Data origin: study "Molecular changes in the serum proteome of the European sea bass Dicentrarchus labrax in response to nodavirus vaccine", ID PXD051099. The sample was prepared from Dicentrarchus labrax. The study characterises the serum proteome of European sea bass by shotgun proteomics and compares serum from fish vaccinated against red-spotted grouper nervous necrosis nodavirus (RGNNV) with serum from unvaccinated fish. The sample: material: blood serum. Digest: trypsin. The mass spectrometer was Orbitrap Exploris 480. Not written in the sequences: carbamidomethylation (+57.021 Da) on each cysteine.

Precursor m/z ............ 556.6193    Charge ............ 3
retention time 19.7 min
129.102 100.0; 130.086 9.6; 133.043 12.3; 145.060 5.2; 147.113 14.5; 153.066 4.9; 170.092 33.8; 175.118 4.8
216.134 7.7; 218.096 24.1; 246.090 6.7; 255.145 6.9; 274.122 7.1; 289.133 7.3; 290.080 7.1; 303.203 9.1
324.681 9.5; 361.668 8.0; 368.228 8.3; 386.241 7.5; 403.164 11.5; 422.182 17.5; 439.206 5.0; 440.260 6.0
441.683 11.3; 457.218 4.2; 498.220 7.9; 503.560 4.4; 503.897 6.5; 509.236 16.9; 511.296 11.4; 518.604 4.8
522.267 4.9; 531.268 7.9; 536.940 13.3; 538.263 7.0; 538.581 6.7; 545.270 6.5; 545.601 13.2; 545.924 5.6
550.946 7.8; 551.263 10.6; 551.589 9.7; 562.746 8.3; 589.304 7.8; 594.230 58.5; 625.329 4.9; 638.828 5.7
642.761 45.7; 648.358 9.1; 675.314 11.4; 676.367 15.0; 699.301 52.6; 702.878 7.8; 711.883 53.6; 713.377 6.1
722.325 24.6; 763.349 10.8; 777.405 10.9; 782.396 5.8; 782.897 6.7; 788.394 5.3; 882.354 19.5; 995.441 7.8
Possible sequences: {"NMASRPYSIHAHGVK": "99%"}
Molecular formula: C72H114N24O20S; Theoretical neutral mass: 1666.8362 Da; Observed mass: 1666.836 Da
Assigned peaks: y1 = 147.113, y3 = 303.203, y4 = 440.260, y5 = 511.296, y6 = 648.358, y6 2+ = 324.681, y12 2+ = 676.367, y13 2+ = 711.883, y14 2+ = 777.405, y14 3+ = 518.604, b2 = 246.090, y1-H2O = 129.102, y1-NH3 = 130.086, y13-H2O 2+ = 702.878, a2 = 218.096, a3 = 289.133, prec-NH3 3+ = 550.946
Probably mixed in: GSKLCELCKGDCSR (3+), giving b2 = 145.060, y1 = 175.118, b4 = 386.241, y3 = 422.182, y5 = 594.230, b6 = 675.314, y6 = 722.325, b7 = 788.394, y7 = 882.354, y8 = 995.441